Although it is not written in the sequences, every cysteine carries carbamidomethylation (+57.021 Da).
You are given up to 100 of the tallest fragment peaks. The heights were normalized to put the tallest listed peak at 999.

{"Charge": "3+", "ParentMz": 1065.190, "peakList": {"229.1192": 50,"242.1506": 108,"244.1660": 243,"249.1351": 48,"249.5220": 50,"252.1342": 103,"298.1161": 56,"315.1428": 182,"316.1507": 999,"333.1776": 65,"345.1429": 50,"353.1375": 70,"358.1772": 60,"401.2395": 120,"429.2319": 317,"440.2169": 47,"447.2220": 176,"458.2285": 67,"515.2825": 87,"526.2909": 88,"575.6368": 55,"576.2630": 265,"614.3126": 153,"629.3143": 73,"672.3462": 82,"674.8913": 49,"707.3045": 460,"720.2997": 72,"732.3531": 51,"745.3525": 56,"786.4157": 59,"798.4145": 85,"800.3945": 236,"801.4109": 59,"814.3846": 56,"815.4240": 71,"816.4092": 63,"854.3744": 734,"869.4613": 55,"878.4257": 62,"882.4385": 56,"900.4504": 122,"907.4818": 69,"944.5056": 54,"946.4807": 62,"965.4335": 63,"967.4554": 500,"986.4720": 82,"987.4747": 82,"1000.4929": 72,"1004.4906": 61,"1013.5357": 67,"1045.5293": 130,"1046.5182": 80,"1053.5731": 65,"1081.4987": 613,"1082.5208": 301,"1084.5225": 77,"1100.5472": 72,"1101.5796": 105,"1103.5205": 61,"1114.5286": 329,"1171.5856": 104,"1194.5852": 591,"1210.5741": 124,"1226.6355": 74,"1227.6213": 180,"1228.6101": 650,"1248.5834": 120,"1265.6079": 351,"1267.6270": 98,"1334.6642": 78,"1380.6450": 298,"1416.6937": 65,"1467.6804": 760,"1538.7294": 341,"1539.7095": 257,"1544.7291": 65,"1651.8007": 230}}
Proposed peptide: TVDLPIM[Oxidation]NSLQWQLASDALNLFMENEGK (secure)
Cleavages seen: 20 of 27
From protein: Heat shock 70 kDa protein 4a (hspa4a, Q7ZU46)
Neutral mass: 3192.548 Da
Stretches of unproven order: T1-D3, I6-M7, L10-Q11, W12-Q13, E26-K28
Peak assignments:
m/z 229.1192: DL internal
m/z 242.1506: LQ internal
m/z 315.1428: QW internal
m/z 316.1507: b(3)+
m/z 333.1776: y(3)+
m/z 345.1429: ASDA internal
m/z 358.1772: PIM[Oxidation] internal
m/z 401.2395: a(4)+
m/z 429.2319: b(4)+
m/z 447.2220: y(4)+
m/z 526.2909: b(5)+
m/z 576.2630: y(5)+
m/z 707.3045: y(6)+
m/z 786.4157: b(7)+
m/z 854.3744: y(7)+
m/z 882.4385: b(8)-H2O+
m/z 900.4504: b(8)+
m/z 967.4554: y(8)+
m/z 987.4747: b(9)+
m/z 1081.4987: y(9)+
m/z 1194.5852: y(10)+
m/z 1228.6101: b(11)+
m/z 1248.5834: y(11)-NH3+
m/z 1265.6079: y(11)+
m/z 1380.6450: y(12)+
m/z 1467.6804: y(13)+
m/z 1538.7294: y(14)+
m/z 1651.8007: y(15)+

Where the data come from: This one is from Danio rerio. Sample conditions: material: regenerating mandible tissue. Proteins were subjected to digestion with trypsin. Mass spectrometer used: Q Exactive HF. Multiply charged fragments may be listed at their singly charged m/z, since the data were charge-deconvoluted.